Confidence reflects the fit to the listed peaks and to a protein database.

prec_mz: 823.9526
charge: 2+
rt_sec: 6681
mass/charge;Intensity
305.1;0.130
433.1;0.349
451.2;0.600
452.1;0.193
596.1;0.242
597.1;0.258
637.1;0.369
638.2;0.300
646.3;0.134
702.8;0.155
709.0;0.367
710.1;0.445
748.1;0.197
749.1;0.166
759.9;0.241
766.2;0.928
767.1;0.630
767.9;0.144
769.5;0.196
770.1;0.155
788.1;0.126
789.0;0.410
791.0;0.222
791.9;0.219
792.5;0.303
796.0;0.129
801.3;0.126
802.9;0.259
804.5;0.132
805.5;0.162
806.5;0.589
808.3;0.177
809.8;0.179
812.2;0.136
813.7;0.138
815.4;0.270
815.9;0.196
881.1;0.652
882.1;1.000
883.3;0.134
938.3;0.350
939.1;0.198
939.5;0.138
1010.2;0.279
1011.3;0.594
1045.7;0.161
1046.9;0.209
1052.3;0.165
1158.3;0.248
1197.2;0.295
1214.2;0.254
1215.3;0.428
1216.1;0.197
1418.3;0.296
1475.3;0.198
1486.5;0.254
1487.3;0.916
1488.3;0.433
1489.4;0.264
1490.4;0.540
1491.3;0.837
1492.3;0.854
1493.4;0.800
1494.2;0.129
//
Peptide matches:
#1 [TMTpro]-QYLGDEWK[TMTpro] (0.99)
Mods: a TMTpro tag on the N-terminus and a TMTpro tag on K8
Theoretical neutral mass: 1645.8961 Da
Mass error: -3.3 ppm
Bond coverage: 6 of 7
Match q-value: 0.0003
Matched peaks: 433.1 [b(1)], 451.2 [y(1)], 452.1 [y(1) isotope], 596.1 [b(2)], 637.1 [y(2)], 709.0 [b(3)], 748.1 [b(4)-18 or y(3)-18], 766.2 [y(3) or b(4)], 881.1 [y(4)], 938.3 [y(5)], 1010.2 [b(6)], 1197.2 [y(7)-17], 1214.2 [y(7)]

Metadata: The origin of the sample is Bacillus phage SPO1. The study asks which proteins in Bacillus phage SPO1-infected cell lysate bind the bacterial immune signal 3′3′-cGAMP, as part of discovering the anti-CBASS protein Acb4. Lysates were incubated with buffer, 3′3′-cGAMP or 3′3′-cGG, heated across a temperature gradient, and the soluble proteins were compared by TMT-multiplexed proteome integral solubility alteration (PISA) proteomics. Infected lysate plus ligand (200 µM) heated 48–58 °C; soluble fraction reduced, alkylated, precipitated, trypsin/LysC digested, TMTpro 16-plex labelled, pooled, high-pH fractionated (6); Orbitrap Eclipse with FAIMS, 180-min nanoLC, SPS-MS3 quantification. Experimental condition: material: phage-infected cell lysate; extract: soluble protein after heat treatment (PISA); multiplexed conditions: buffer control, 3′3′-cGAMP 200 µM, 3′3′-cGG 200 µM; heat gradient 48–58 °C. Protease: trypsin. Mass spectrometer Orbitrap Eclipse, fragmentation CID. Expect fragment mass errors of up to 0.5 m/z.